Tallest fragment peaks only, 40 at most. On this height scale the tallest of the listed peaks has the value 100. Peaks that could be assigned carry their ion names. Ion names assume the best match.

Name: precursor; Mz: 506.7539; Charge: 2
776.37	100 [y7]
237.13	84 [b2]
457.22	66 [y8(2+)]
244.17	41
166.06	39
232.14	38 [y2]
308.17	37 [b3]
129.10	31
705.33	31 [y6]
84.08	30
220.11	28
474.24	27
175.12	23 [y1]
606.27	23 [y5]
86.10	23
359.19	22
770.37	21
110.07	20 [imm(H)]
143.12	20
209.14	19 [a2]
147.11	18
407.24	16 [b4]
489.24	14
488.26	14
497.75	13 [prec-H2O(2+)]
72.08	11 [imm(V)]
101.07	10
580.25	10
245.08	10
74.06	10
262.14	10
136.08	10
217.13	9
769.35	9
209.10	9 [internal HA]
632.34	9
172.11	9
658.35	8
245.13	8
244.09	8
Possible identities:
1. VHAVVC(cam)DGR (99%)
Modified residues: carbamidomethylation on C6
Intensity explained: 52%
Cleavages seen: 6 of 8
Stretches of unproven order: V5-D7

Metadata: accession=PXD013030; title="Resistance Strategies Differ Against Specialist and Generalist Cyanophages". Sample details: organism: Synechococcus; treatment: cyanophage infection. Digestion: trypsin. Mass spectrometer Q Exactive, fragmentation HCD.